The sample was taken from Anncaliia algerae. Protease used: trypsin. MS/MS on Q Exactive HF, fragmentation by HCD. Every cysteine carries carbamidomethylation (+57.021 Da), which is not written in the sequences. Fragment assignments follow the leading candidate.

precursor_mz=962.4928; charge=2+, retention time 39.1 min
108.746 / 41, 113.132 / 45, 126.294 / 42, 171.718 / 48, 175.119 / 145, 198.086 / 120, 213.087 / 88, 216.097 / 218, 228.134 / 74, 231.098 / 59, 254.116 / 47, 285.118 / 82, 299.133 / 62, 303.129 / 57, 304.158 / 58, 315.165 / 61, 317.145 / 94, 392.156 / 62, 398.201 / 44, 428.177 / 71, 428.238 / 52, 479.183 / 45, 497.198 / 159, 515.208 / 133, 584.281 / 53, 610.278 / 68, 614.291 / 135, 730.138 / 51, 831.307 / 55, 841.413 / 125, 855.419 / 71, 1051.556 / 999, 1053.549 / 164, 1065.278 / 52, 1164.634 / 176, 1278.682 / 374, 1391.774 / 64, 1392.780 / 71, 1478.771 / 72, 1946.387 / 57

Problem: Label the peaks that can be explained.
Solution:
ion	m/z
y1 +R	175.12
y2 +E	304.16
y4 +YF	614.29
y6 +NL	841.41
y8 +PI	1051.56
y9 +L	1164.63
y10 +N	1278.68
y11 +I	1391.77
b2 +ET	231.10
b2-H2O	213.09
b4-H2O	428.18
b5-H2O	515.21
b8-H2O	855.42
internal SQ-H2O	198.09
internal SQ	216.10
internal IN	228.13
internal SQS-H2O	285.12
internal TSQ-H2O	299.13
internal SQS	303.13
internal SIN	315.17
internal TSQ	317.15
y11+i	1392.78

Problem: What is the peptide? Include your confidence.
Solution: ETSQSINLPINLYFER (prob. 99%)

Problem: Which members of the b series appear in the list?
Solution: b2.